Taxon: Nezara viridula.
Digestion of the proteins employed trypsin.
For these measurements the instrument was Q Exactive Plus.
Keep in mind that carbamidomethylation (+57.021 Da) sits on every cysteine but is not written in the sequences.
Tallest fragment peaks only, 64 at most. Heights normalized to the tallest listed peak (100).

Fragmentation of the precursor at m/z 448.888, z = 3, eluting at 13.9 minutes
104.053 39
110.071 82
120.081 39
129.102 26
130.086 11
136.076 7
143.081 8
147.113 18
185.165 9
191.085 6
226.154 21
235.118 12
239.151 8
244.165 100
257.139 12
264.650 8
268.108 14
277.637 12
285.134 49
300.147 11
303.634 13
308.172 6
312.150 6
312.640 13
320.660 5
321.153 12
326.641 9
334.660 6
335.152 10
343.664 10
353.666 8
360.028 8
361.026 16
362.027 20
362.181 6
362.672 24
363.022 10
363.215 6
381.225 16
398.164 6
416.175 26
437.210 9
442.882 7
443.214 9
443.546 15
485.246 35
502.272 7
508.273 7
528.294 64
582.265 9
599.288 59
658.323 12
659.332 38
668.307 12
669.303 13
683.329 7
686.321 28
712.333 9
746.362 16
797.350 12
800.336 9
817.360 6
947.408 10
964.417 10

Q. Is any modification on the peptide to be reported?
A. No modifications to list.

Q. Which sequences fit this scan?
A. VRDNNSMFHPK
Match confidence: 99%

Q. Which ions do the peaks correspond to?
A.
m/z 244.165: y_2
m/z 110.071: Imm-H
m/z 528.294: y_4
m/z 599.288: b_5
m/z 285.134: internal FH
m/z 104.053: Imm-M
m/z 120.081: b_2-17^2+
m/z 659.332: y_5
m/z 485.246: b_4
m/z 686.321: b_6
m/z 129.102: y_1-18
m/z 416.175: internal MFH
m/z 226.154: y_2-18
m/z 147.113: y_1
m/z 381.225: y_3
m/z 746.362: y_6
m/z 668.307: b_6-18
m/z 658.323: a_6
m/z 257.139: internal FH-28
m/z 235.118: internal HP
m/z 130.086: y_1-17
m/z 300.147: b_5^2+
m/z 335.152: b_6-17^2+
m/z 947.408: b_8-17
m/z 343.664: b_6^2+
m/z 582.265: b_5-17
m/z 800.336: b_7-17
m/z 443.214: precursor-17^3+
m/z 264.650: y_4^2+
m/z 239.151: b_2-17
m/z 442.882: precursor-18^3+
m/z 363.215: y_3-18
m/z 334.660: b_6-18^2+
m/z 817.360: b_7

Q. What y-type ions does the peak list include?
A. y1, y2, y3, y4, y5 and y6.